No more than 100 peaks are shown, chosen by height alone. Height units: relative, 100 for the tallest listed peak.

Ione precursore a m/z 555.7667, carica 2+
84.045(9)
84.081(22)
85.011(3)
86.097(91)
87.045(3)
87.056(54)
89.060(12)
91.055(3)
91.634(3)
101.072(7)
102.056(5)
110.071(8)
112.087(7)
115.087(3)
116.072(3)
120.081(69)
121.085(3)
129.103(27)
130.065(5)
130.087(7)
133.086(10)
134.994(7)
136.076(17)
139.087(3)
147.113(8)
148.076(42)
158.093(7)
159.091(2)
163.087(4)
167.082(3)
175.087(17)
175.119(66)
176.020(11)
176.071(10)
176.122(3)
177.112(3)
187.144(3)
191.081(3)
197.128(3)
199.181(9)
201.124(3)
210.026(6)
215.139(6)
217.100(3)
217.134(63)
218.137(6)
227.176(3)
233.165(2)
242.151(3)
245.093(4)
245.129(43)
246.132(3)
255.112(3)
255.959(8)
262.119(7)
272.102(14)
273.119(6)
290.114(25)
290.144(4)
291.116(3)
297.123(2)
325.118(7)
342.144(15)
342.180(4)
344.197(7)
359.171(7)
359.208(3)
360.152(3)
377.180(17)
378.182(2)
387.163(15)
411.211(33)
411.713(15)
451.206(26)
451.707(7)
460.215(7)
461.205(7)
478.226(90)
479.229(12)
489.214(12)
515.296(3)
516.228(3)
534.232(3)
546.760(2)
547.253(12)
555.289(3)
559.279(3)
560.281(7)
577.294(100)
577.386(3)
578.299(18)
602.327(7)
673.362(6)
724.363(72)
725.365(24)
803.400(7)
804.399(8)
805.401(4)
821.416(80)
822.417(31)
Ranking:
#1 [Formyl]-FNPFVTSDR - 90%
PTMs: formylation on the N-terminus
Elemental formula: C50H71N13O16
Precursor error: +4.2 ppm
Share of listed intensity explained: 68%
Bond coverage: 8 of 8
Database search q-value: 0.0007
Precursor neutral mass: 1109.519 Da
Annotated peaks:
87.056  immonium N
112.087  immonium R-NH3
120.081  immonium F
121.085  immonium F isotope
148.076  a1
158.093  y1-NH3
175.119  y1
176.071  b1
176.122  y1 isotope
201.124  internal VT
217.134  internal PF-CO
218.137  internal PF-CO isotope
245.129  internal PF
246.132  internal PF isotope
262.119  a2
272.102  b2-H2O
273.119  y2-NH3
290.114  b2
290.144  y2
291.116  b2 isotope
344.197  internal PFV
359.171  a3
360.152  y3-NH3
377.180  y3
378.182  y3 isotope
387.163  b3
411.211  y7++
411.713  y7++ isotope
460.215  y4-H2O
478.226  y4
479.229  y4 isotope
516.228  b4-H2O
534.232  b4
546.760  precursor-H2O++
547.253  precursor-NH3++
559.279  y5-H2O
577.294  y5
578.299  y5 isotope
724.363  y6
725.365  y6 isotope
803.400  y7-H2O
821.416  y7
822.417  y7 isotope

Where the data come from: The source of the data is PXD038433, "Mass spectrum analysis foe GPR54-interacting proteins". The analysed material came from Mus musculus. Sample details: strain: RAW264.7; material: macrophage cell line whole-cell lysate; time: 20 minutes; extract: anti-Gpr54 immunoprecipitation, on-bead tryptic digest. The protein sample was treated with trypsin for digestion. The mass spectrometer used was Q Exactive, with HCD as the fragmentation method.